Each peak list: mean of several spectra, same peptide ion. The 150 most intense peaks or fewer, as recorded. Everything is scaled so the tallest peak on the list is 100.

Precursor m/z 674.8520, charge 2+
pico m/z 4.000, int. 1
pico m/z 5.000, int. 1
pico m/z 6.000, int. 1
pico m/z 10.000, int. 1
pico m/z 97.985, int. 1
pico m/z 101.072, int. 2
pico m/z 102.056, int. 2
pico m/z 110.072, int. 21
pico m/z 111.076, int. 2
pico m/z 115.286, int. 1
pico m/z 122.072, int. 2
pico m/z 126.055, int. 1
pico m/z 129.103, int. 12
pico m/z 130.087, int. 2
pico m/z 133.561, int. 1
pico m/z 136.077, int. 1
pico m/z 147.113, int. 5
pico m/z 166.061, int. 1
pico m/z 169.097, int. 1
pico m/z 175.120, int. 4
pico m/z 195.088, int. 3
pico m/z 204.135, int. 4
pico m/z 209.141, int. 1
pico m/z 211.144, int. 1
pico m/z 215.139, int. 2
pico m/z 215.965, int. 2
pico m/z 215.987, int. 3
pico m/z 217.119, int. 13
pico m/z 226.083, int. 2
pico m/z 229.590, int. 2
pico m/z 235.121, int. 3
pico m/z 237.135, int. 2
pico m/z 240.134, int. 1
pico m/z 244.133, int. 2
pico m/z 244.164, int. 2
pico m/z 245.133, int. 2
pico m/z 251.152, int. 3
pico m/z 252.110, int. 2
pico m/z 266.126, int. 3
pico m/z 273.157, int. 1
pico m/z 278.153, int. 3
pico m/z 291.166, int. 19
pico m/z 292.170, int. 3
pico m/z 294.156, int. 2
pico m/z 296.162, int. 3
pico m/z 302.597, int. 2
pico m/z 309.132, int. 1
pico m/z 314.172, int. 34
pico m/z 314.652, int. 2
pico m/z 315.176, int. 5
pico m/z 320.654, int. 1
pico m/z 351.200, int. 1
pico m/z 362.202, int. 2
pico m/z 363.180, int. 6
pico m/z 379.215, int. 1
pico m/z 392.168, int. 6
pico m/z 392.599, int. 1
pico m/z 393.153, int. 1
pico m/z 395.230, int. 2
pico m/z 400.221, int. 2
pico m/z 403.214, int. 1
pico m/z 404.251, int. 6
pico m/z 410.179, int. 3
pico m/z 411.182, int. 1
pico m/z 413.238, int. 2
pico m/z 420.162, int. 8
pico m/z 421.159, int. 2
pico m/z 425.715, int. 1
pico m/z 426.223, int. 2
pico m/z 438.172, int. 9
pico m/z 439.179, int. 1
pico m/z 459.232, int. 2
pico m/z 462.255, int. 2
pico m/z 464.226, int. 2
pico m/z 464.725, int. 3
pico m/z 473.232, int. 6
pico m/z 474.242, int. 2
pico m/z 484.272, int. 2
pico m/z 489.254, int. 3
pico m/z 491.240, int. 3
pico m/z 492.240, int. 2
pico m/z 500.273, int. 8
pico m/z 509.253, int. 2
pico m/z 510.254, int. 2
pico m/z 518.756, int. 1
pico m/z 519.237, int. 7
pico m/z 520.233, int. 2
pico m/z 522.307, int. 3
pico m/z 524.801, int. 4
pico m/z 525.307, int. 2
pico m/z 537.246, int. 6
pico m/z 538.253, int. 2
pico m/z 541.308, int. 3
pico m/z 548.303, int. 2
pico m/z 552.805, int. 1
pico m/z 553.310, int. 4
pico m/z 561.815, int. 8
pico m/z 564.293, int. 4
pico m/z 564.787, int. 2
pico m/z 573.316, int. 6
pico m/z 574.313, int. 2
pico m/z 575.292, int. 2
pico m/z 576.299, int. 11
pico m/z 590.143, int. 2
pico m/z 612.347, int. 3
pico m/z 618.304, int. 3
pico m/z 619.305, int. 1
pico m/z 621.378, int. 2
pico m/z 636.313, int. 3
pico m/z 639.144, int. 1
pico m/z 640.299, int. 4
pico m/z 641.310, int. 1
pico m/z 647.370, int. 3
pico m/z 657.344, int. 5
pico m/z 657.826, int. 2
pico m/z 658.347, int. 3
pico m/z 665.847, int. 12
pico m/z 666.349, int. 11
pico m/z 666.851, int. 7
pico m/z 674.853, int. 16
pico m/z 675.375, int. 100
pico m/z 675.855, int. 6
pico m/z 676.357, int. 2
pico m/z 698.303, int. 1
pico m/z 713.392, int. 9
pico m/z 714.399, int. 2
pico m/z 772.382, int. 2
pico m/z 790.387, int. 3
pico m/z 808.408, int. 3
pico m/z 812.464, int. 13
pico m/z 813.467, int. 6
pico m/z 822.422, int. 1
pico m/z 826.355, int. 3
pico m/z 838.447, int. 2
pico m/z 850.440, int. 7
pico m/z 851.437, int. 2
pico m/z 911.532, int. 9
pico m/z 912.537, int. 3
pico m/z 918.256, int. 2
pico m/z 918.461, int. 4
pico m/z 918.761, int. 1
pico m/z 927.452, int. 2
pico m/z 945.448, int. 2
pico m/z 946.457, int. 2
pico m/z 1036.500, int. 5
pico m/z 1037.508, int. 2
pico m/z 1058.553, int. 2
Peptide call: ENGHVVTAHISGK
Match confidence: 0.99
Also possible: none in contention
Elemental formula: C57H93N19O19; Calculated mass: 1347.6895 Da; Explained intensity: 42%; Cleavages seen: 11 of 12; Protein match: Translation initiation factor IF-1 (infA, P69222); Residues: 27-39; Residues whose order the peaks leave open: E1-N2
Fragment assignments: 102.056 a(1), 110.072 imm(H), 111.076 imm(H) isotope, 129.103 y(1)-H2O, 130.087 y(1)-NH3, 147.113 y(1), 195.088 int GH, 204.135 y(2), 209.141 int HV-CO, 226.083 b(2)-H2O, 237.135 int HV, 251.152 int HI, 273.157 y(3)-H2O, 291.166 y(3), 292.170 y(3) isotope, 294.156 int GHV, 309.132 int NGH, 404.251 y(4), 410.179 a(4), 411.182 a(4) isotope, 420.162 b(4)-H2O, 421.159 b(4)-H2O isotope, 438.172 b(4), 439.179 b(4) isotope, 464.226 b(9)-H2O++, 464.725 b(9)-NH3++, 473.232 b(9)++, 509.253 a(5), 519.237 b(5)-H2O, 520.233 b(5)-H2O isotope, 524.801 y(10)++, 525.307 y(10)++ isotope, 537.246 b(5), 538.253 b(5) isotope, 541.308 y(5), 553.310 y(11)++, 612.347 y(6), 618.304 b(6)-H2O, 619.305 b(6)-H2O isotope, 636.313 b(6), 665.847 precursor-H2O++, 666.349 precursor-H2O++ isotope, 666.851 precursor-H2O++ 2nd isotope, 674.853 precursor++, 713.392 y(7), 714.399 y(7) isotope, 790.387 b(8)-H2O, 812.464 y(8), 813.467 y(8) isotope, 911.532 y(9), 912.537 y(9) isotope, 927.452 b(9)-H2O, 945.448 b(9), 946.457 b(9) isotope, 1058.553 b(10)

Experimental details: Material from Escherichia coli was analysed. The fragmentation method was HCD.